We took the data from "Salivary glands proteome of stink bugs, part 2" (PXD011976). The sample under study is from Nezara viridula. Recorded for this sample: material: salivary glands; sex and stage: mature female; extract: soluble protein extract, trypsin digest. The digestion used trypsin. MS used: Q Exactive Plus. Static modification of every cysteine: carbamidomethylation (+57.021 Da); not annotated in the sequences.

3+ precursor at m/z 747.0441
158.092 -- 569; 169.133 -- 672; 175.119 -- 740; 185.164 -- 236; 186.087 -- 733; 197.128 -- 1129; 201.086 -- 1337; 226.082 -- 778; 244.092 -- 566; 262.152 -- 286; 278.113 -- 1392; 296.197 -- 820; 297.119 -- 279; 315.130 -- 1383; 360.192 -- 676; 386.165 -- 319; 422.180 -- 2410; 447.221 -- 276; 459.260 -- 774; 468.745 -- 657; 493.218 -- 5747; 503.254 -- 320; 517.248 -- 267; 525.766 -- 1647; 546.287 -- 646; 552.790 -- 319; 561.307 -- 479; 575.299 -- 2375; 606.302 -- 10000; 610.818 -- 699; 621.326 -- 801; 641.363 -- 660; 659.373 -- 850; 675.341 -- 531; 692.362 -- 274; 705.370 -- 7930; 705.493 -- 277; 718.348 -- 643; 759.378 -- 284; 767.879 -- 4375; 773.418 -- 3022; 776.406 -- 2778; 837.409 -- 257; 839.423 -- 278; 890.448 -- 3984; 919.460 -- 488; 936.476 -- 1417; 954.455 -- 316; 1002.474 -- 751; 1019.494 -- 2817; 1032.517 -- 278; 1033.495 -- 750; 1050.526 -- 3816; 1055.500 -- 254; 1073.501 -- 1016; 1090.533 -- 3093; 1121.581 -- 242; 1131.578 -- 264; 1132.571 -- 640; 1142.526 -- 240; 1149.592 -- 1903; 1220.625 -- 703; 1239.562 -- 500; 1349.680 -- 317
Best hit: VPVYSINYNVAENAVLACSR (75%) or PVVYSINYNVAENAVLACSR (20%)
The order of two neighbouring residues is in doubt.
Assignments (best match): 175.119 (y1); 262.152 (y2); 422.180 (y3); 493.218 (y4); 606.302 (y5); 705.370 (y6); 776.406 (y7); 890.448 (y8); 1019.494 (y9); 1090.533 (y10); 197.128 (b2); 296.197 (b3); 459.260 (b4); 546.287 (b5); 659.373 (b6); 773.418 (b7); 936.476 (b8); 1050.526 (b9); 1149.592 (b10); 1220.625 (b11); 1349.680 (b12); 158.092 (y1-NH3); 759.378 (y7-NH3); 1002.474 (y9-NH3); 1073.501 (y10-NH3); 641.363 (b6-H2O); 919.460 (b8-NH3); 1032.517 (b9-H2O); 1033.495 (b9-NH3); 1131.578 (b10-H2O); 1132.571 (b10-NH3); 169.133 (a2); 186.087 (int. NA); 201.086 (int. AE); 226.082 (int. EN-H2O); 244.092 (int. EN); 278.113 (int. NY); 297.119 (int. AEN-H2O); 315.130 (int. AEN); 360.192 (int. PVY); 386.165 (int. AENA); 447.221 (int. PVYS)